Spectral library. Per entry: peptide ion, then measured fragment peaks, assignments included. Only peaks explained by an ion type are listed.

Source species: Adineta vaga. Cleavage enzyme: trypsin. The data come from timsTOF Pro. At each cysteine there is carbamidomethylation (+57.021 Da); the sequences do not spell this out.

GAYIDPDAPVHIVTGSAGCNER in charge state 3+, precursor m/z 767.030
292.129=29 <b3>;
377.219=8 <a4>;
392.182=26 <internal YID>;
405.213=11 <b4>;
520.244=43 <b5>;
635.257=10 <y5>;
650.811=9 <y12++>;
706.296=5 <y6>;
748.867=17 <y14++>;
749.368=19 <y14++ M+1>;
761.029=5 <p-H2O+++>;
784.387=18 <y15++>;
841.904=4 <y16++>;
850.353=9 <y8>;
890.426=100 <y17++>;
939.438=6 <y18-NH3++>;
947.940=85 <y18++>;
951.399=22 <y9>;
1004.482=32 <y19++>;
1050.463=10 <y10>;
1086.016=5 <y20++>;
1086.513=10 <y20++ M+1>
Estimated probability: 0.99

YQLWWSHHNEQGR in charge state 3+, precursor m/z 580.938
275.126=12 <internal HH>;
292.127=14 <b2>;
575.761=38 <y9++>;
603.283=45 <y5>;
659.808=10 <y10-H2O++>;
668.792=12 <y10++>;
716.341=10 <y11-H2O++>;
725.341=100 <y11++>;
740.345=49 <y6>;
780.858=46 <y12-NH3++>;
964.438=17 <y8>
Estimated probability: 0.99

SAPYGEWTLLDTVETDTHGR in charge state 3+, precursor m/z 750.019
318.143=5 <internal PYG>;
369.198=6 <y3>;
408.187=4 <y7++>;
419.191=7 <b4>;
447.189=6 <internal PYGE>;
470.248=6 <y4>;
585.276=6 <y5>;
622.297=4 <y11++>;
678.841=8 <y12++>;
686.320=14 <y6>;
697.336=59 <y18+++>;
697.667=100 <y18+++ M+1>;
721.015=5 <y19+++>;
729.363=5 <y13++>;
734.316=4 <internal PYGEWT>;
815.365=27 <y7>;
822.403=13 <y14++>;
886.924=4 <y15++>;
914.432=5 <y8>;
915.430=23 <y16++>;
996.967=4 <y17++>;
997.472=9 <y9-H2O>;
1015.480=5 <y9>;
1045.493=7 <y18++>;
1045.992=14 <y18++ M+1>;
1130.506=10 <y10>
Estimated probability: 0.99

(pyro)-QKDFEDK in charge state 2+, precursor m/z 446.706
235.110=11 <internal DF-CO>;
262.141=34 <y2>;
263.102=9 <internal DF>;
337.153=11 <b3-H2O>;
355.163=46 <b3>;
373.173=34 <y3-H2O>;
391.186=23 <y3>;
392.146=11 <internal DFE>;
437.703=7 <p-H2O++>;
438.207=7 <p-H2O++ M+1>;
474.237=17 <a4>;
502.232=24 <b4>;
507.173=8 <internal DFED>;
520.242=5 <y4-H2O>;
538.253=41 <y4>;
613.260=5 <b5-H2O>;
631.274=17 <b5>;
635.266=5 <y5-H2O>;
653.278=100 <y5>;
746.298=20 <b6>
Estimated probability: 0.99